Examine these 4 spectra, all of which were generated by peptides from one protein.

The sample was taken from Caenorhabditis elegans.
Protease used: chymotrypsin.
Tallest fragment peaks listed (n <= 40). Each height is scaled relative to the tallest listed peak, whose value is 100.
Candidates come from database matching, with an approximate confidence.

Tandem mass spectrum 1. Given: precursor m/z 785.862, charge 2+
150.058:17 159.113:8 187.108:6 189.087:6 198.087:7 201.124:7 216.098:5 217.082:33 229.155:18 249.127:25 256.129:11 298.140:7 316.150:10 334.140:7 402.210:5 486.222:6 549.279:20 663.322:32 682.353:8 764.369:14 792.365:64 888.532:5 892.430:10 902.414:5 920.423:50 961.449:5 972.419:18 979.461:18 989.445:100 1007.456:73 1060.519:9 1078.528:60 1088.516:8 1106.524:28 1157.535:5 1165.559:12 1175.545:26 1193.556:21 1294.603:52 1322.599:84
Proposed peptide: RTSGFNEQSVSEVM
Confidence: confident
Fragment annotation:
150.06	y1
159.11	internal-SV-28
187.11	internal-SV
189.09	internal-TS
198.09	internal-QS-18
216.10	internal-QS
217.08	internal-SE
249.13	y2
298.14	internal-VSE-18
316.15	internal-VSE
402.21	b4
549.28	b5
663.32	b6
764.37	a7
792.37	b7
892.43	a8
902.41	b8-18
920.42	b8
979.46	a9
989.45	b9-18
1007.46	b9
1078.53	a10
1088.52	b10-18
1106.52	b10
1165.56	a11
1175.55	b11-18
1193.56	b11
1294.60	a12
1322.60	b12

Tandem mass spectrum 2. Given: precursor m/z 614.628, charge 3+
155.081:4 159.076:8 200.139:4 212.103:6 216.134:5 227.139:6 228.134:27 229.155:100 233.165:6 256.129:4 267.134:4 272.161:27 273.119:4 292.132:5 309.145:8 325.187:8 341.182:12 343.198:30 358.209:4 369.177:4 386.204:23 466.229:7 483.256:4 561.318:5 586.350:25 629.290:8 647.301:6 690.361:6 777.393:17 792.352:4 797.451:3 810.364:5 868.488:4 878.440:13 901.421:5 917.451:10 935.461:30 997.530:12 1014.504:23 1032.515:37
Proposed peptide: SKNSETYPGTSERIC[Carbamidomethyl]L
Confidence: confident
Fragment annotation:
216.13	b2
256.13	internal-PGT
292.13	y2
561.32	y4
629.29	b6-18
647.30	b6
690.36	y5
777.39	y6
792.35	b7-18
810.36	b7
878.44	y7
917.45	y8-18
935.46	y8
1014.50	y9-18
1032.52	y9

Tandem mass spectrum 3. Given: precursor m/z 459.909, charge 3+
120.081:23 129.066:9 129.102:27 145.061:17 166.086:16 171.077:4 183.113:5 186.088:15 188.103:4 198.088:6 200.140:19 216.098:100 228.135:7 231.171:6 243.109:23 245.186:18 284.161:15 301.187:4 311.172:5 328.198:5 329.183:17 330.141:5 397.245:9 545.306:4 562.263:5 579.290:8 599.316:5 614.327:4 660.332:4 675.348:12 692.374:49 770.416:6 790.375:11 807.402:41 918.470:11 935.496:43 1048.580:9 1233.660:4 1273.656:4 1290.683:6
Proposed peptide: SGANIKDIREQF
Confidence: confident
Fragment annotation:
120.08	imm F
129.07	internal-GA
145.06	b2
166.09	y1
186.09	internal-AN
188.10	a3
198.09	b3-18
200.14	internal-NI-28
216.10	b3
228.14	internal-NI
243.11	internal-GAN
330.14	b4
562.26	y4-17
579.29	y4
675.35	y5-17
692.37	y5
790.38	y6-17
807.40	y6
918.47	y7-17
935.50	y7
1048.58	y8
1233.66	y10
1273.66	y11-17
1290.68	y11

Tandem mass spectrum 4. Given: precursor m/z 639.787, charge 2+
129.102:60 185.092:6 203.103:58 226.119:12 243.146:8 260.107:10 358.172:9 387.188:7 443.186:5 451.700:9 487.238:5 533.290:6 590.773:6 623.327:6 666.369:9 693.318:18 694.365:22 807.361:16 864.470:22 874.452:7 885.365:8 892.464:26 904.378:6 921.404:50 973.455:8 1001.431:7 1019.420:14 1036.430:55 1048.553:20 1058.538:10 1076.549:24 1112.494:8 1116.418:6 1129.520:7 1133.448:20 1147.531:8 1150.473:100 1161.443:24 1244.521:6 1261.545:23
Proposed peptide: KNDNNC[Carbamidomethyl]RVQM
Confidence: confident
Fragment annotation:
226.12	b2-17
243.15	b2
260.11	y2-18
358.17	b3
443.19	b7-17^2
451.70	b7^2
533.29	y4
693.32	y5
807.36	y6
885.37	b7-17
904.38	y7-17
921.40	y7
1036.43	y8
1112.49	b9-17
1129.52	b9
1133.45	y9-17
1150.47	y9

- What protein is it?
  K Homology domain-containing protein (nova-1, A0A4V0ILI5).

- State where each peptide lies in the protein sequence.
  KNDNNCRVQM (72-81), SKNSETYPGTSERICL (82-97), SGANIKDIREQF (156-167), RTSGFNEQSVSEVM (332-345).

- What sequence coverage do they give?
  Residues covered: 52; residues in the protein: 417; coverage: 12%.